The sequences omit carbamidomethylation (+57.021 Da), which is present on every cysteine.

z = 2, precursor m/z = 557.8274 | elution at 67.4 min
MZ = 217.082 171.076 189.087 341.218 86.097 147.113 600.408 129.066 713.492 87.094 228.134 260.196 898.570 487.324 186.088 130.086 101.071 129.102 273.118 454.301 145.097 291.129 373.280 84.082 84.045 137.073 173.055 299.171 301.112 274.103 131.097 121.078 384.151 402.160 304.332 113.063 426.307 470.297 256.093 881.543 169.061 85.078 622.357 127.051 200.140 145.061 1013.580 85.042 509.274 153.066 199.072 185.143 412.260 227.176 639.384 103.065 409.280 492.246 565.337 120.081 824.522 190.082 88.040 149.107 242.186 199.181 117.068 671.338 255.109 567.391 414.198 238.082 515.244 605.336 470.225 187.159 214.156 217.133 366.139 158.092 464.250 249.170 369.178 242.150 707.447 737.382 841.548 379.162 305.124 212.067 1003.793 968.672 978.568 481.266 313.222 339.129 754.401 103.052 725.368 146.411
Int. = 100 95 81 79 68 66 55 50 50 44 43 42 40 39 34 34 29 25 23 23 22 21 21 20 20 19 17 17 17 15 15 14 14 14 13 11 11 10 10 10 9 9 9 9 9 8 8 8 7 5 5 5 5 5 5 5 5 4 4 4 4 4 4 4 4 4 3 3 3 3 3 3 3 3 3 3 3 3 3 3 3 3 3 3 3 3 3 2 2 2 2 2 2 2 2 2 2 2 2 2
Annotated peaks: 84.045 [imm. Q-NH3], 84.082 [imm. K-NH3], 86.097 [imm. L/I], 88.040 [imm. D], 101.071 [imm. Q], 129.102 [y1-H2O+], 130.086 [y1-NH3+], 145.061 [internal-DG-CO], 147.113 [y1+], 158.092 [internal-GQ-CO], 173.055 [internal-DG], 186.088 [internal-GQ], 189.087 [a2+], 199.072 [b2-H2O+], 199.181 [internal-LL-CO], 200.140 [internal-LN-CO], 214.156 [internal-QL-CO], 217.082 [b2+], 227.176 [internal-LL], 228.134 [internal-LN], 242.150 [internal-QL], 242.186 [y2-H2O+], 256.093 [b3-H2O+], 260.196 [y2+], 274.103 [b3+], 299.171 [internal-GQL], 301.112 [internal-DGQ], 341.218 [internal-LLN], 373.280 [y3+], 384.151 [b4-H2O+], 402.160 [b4+], 414.198 [internal-DGQL], 454.301 [internal-LLNL], 470.297 [y4-NH3+], 487.324 [y4+], 515.244 [b5+], 600.408 [y5+], 713.492 [y6+], 824.522 [y7-NH3+], 841.548 [y7+], 881.543 [y8-NH3+], 898.570 [y8+]
Assignment: TDGQLLNLIK (99%)
Formula: C49H87N13O16; Calculated monoisotopic mass: 1113.6394 Da; Intensity explained: 67%; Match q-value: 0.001; Measured neutral mass: 1113.640 Da; Residues whose order the peaks leave open: T1-D2

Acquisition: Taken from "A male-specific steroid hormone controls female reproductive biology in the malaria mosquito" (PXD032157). Sample origin: Anopheles gambiae str. PEST. The study asks which steroid hormones control female post-mating biology in Anopheles gambiae and identifies a male-specific ecdysteroid (3D20E) and its activating phosphatase. For proteomics, 15N-labelled virgin females were mated to unlabelled males, and female atria were collected at 3, 12 and 24 hours post-mating, alongside virgin atria and virgin male accessory glands, to identify male ejaculate proteins. Soluble (supernatant) and insoluble (pellet) fractions were analysed separately. Sample conditions: material: female atrium (lower reproductive tract); treatment: mated to unlabelled male; time: 24 hours post-mating; extract: pellet (insoluble fraction). Protease used: trypsin. The instrument in this experiment was Q Exactive HF; ions were fragmented by HCD.